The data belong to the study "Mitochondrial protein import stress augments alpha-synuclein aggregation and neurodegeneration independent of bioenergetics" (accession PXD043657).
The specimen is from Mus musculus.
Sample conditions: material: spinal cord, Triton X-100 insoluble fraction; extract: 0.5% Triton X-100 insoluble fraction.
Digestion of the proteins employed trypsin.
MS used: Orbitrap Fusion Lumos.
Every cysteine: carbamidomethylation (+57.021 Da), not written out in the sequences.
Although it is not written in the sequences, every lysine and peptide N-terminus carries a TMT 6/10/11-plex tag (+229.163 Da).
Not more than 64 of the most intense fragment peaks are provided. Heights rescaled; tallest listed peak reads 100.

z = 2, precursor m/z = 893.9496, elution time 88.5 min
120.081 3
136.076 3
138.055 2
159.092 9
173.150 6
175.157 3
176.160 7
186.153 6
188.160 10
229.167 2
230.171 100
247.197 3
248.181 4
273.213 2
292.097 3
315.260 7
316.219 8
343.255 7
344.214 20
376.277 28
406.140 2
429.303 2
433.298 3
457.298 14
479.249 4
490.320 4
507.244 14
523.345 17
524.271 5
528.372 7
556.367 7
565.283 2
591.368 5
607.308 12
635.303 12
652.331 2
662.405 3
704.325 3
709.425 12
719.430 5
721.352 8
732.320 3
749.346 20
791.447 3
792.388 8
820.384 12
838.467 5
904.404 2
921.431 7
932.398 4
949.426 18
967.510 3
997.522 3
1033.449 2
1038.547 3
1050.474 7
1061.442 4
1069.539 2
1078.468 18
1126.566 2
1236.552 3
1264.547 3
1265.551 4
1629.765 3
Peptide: NM[Dioxidation]QNAEEWFK
Assignment confidence: strong
Alternative assignments: none found
PTMs: dioxidation on M2 | Intensity explained: 73% | Cleavages seen: 9 of 9 | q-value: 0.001 | Source protein: Neurofilament light polypeptide (Nefl, P08551) | Location: 273-282 | Protein's organism: Mus musculus | Measured neutral mass: 1785.885 Da
Peak identities:
230.171	intact tag
376.277	y1
749.346	b4
344.214	b1
1078.468	b7
949.426	b6
523.345	y2
507.244	b2
709.425	y3
820.384	b5
607.308	a3
635.303	b3
159.092	immonium W
792.388	a5
721.352	a4
316.219	a1
921.431	a6
1050.474	a7
838.467	y4
1061.442	b7-NH3
479.249	a2
1265.551	b8 13C
932.398	b6-NH3
1236.552	a8
967.510	y5
292.097	M[Dioxidation]Q internal
1264.547	b8
120.081	immonium F
1038.547	y6
732.320	b4-NH3
406.140	M[Dioxidation]QN internal